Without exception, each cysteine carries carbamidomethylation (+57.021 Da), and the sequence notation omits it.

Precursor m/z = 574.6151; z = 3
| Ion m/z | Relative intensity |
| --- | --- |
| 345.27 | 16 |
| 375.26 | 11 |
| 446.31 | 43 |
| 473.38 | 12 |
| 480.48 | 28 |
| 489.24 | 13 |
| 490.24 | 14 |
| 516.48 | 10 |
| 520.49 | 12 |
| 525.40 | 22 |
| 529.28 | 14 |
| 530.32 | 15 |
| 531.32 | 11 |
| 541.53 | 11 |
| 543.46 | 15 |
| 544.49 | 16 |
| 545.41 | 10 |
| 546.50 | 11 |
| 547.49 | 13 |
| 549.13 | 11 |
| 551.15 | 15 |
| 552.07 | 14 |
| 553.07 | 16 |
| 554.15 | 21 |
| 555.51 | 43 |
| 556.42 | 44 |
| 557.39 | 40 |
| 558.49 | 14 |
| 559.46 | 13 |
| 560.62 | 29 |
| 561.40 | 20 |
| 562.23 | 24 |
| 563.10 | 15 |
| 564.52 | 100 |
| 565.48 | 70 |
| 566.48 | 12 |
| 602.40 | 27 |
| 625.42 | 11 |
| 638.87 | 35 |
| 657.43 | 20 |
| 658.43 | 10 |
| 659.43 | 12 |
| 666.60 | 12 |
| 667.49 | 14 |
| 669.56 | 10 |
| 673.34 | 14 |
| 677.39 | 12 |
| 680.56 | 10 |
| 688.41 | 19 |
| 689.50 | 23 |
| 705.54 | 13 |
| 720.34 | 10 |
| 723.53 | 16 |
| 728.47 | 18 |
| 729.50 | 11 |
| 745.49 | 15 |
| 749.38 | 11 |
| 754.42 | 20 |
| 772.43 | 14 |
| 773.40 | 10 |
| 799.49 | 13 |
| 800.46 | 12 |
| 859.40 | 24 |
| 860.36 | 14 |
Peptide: TLEEVTGDQM[Oxidation]GVTGLR
Confidence in the match: 0.99
Modifications: oxidation on M10; Monoisotopic mass: 1720.8302 Da; Mass error: -3.9 ppm; Bonds covered: 7 of 15; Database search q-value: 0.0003; Order taken from the database: T1-L2, V5-T6, G7-Q9, G11-V12, G14-R16
Labelled peaks:
345.27  y3
446.31  y4
602.40  y6
749.38  y7
525.40  y10++
625.42  y12++
754.42  y14++
473.38  b4
673.34  b6
638.87  b12++
689.50  b13++

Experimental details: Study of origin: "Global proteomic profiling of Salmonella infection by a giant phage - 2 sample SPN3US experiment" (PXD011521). For digestion, trypsin was used. Spectrometer: LTQ Orbitrap Velos. Fragment tolerance: 0.5 m/z.